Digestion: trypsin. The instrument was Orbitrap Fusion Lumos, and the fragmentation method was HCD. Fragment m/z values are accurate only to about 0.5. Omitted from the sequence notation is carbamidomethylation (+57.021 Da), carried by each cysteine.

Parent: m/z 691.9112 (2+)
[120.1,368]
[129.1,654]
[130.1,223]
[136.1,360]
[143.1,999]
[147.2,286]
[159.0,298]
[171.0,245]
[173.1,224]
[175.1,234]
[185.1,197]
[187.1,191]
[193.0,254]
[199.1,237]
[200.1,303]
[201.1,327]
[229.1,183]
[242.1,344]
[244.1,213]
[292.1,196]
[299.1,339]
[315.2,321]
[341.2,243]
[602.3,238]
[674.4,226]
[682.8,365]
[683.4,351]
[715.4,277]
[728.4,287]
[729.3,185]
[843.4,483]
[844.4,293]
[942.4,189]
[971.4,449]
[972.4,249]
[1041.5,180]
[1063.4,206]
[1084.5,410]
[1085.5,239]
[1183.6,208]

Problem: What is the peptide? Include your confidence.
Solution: QAVIQQITVLNR - 99%

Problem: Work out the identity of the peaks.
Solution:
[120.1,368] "?"
[129.1,654] "?"
[130.1,223] "?"
[136.1,360] "?"
[143.1,999] "?"
[147.2,286] "?"
[159.0,298] "?"
[171.0,245] "?"
[173.1,224] "?"
[175.1,234] "y1"
[185.1,197] "?"
[187.1,191] "?"
[193.0,254] "?"
[199.1,237] "?"
[200.1,303] "b2"
[201.1,327] "?"
[229.1,183] "?"
[242.1,344] "?"
[244.1,213] "?"
[292.1,196] "?"
[299.1,339] "b3"
[315.2,321] "?"
[341.2,243] "?"
[602.3,238] "y5"
[674.4,226] "?"
[682.8,365] "p-H2O 2+"
[683.4,351] "?"
[715.4,277] "y6"
[728.4,287] "?"
[729.3,185] "?"
[843.4,483] "y7"
[844.4,293] "y7 isotope"
[942.4,189] "?"
[971.4,449] "y8"
[972.4,249] "y8 isotope"
[1041.5,180] "?"
[1063.4,206] "?"
[1084.5,410] "y9"
[1085.5,239] "y9 isotope"
[1183.6,208] "y10"